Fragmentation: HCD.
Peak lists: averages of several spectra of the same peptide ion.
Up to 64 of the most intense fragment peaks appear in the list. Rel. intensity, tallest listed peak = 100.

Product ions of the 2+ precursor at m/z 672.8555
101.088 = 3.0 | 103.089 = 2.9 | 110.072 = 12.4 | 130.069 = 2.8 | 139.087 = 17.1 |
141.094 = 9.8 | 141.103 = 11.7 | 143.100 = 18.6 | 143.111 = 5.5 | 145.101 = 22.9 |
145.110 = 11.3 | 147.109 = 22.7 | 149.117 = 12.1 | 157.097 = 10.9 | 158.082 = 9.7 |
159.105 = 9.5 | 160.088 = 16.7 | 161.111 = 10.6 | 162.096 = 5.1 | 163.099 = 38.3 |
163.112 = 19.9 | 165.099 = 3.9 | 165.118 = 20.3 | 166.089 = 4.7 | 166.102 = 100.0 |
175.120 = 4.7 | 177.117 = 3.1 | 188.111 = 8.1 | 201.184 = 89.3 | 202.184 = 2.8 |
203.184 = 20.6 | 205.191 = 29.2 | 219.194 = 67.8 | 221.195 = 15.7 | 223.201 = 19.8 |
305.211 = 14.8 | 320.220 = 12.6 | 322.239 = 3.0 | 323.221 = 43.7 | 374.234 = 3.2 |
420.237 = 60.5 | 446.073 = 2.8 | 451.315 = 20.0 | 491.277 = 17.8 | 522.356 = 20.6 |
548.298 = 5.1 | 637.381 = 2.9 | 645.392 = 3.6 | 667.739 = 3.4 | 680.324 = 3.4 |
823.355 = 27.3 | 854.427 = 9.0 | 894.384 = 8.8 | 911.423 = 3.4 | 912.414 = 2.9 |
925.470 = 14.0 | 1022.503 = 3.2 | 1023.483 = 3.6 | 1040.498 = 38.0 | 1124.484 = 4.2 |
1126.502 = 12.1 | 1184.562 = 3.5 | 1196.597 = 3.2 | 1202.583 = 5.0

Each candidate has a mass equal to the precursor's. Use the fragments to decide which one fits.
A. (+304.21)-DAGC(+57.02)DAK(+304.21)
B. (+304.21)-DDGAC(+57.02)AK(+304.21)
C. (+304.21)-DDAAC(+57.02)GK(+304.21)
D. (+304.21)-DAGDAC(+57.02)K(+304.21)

Option A.

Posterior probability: 0.99
Interpreted peaks: 451.315 [y1+], 522.356 [y2+], 637.381 [y3+], 854.427 [y5+], 925.470 [y6+], 420.237 [b1+], 491.277 [b2+], 548.298 [b3+], 823.355 [b5+], 894.384 [b6+], 305.211 [cleaved tag]